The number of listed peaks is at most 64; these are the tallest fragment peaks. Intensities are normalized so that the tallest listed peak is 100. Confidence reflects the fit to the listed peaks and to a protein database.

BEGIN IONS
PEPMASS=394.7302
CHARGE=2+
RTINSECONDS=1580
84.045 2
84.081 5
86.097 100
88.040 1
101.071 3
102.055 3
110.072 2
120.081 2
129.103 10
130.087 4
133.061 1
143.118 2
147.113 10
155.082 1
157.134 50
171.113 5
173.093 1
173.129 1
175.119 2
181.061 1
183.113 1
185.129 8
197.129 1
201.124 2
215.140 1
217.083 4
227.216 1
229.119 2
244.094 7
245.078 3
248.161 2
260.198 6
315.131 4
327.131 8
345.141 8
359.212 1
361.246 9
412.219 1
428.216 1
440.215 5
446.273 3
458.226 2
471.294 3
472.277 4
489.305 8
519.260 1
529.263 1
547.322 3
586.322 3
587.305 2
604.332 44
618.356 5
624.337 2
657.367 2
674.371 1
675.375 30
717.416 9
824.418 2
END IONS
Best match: ALDQTLK, 0.99
PTMs: none
Formula: C34H61N9O12
Theoretical neutral mass: 787.4440 Da
Backbone bonds with an ion: 6 of 6
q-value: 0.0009
Protein match: Tropomyosin alpha-1 chain (tpm3, A0A8M2B602)
Location: 199-205
Organism: Danio rerio
Precursor neutral mass: 787.446 Da
Order not fixed by the main ion series: none
Annotated peaks: y1 (147.113); y2 (260.198); y3 (361.246); y4 (489.305); y5 (604.332); y6 (717.416); y6²⁺ (359.212); b2 (185.129); b4 (428.216); b5 (529.263); y1-H2O (129.103); y1-NH3 (130.087); y4-H2O (471.294); y4-NH3 (472.277); y5-H2O (586.322); y5-NH3 (587.305); b6-H2O (624.337); a2 (157.134); internal TL-H2O (197.129); internal LD-CO (201.124); internal TL (215.140); internal LD (229.119); internal DQ (244.094); internal DQT-H2O (327.131); internal DQT (345.141); internal LDQT (458.226); immonium Q-NH3 (84.045); immonium K-NH3 (84.081); immonium L/I (86.097); immonium D (88.040); immonium Q (101.071)

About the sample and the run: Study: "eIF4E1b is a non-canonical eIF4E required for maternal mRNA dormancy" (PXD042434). This sample is of Danio rerio origin. Digestion protease: trypsin. Fragmented by HCD.